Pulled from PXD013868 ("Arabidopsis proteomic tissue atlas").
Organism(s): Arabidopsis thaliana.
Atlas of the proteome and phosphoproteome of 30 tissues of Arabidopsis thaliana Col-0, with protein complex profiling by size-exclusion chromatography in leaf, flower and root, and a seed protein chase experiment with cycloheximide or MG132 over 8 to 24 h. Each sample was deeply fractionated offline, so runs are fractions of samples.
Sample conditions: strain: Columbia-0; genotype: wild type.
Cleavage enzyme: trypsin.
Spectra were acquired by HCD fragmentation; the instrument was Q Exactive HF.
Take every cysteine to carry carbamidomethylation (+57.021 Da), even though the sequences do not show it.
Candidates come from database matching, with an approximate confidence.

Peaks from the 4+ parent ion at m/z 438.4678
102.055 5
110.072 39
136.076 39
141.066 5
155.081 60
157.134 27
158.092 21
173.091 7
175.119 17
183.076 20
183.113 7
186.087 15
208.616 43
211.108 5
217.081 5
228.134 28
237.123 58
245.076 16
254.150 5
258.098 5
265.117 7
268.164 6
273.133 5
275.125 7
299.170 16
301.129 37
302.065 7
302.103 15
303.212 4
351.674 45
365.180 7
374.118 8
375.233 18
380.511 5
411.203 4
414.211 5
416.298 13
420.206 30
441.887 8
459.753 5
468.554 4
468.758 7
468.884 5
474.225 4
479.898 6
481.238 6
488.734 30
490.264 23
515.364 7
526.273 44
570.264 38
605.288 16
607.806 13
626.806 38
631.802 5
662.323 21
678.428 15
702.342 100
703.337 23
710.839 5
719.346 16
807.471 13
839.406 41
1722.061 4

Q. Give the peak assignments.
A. 175.119 is y1 +R, 375.233 is y3 +TV, 490.264 is y4 +D, 605.288 is y5 +D, 702.342 is y6 +P, 351.674 is y6(2+), 839.406 is y7 +H, 420.206 is y7(2+), 488.734 is y8(2+) +H, 570.264 is y9(2+) +Y, 380.511 is y9(3+), 626.806 is y10(2+) +L, 662.323 is y11(2+) +A, 441.887 is y11(3+), 719.346 is y12(2+) +N, 479.898 is y12(3+), 158.092 is y1-NH3, 237.123 is y4-NH3(2+), 411.203 is y7-H2O(2+), 710.839 is y12-NH3(2+), 183.076 is b2-H2O, 481.238 is b5-H2O, 102.055 is a1, 173.091 is a2, 186.087 is int NA, 217.081 is int DT, 228.134 is int LN, 273.133 is int YH-CO, 275.125 is int HH, 299.170 is int ALN, 301.129 is int YH, 414.211 is int LYH, 110.072 is immonium H, 136.076 is immonium Y

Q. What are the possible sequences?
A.
#1 EALNALYHHPDDTVR (prob. 99%)
Likely also present: TYDEEYVLKR/3 at m/z 439.22, with 265.117 is b2, 303.212 is y2, 416.298 is y3, 515.364 is y4, 678.428 is y5, 807.471 is y6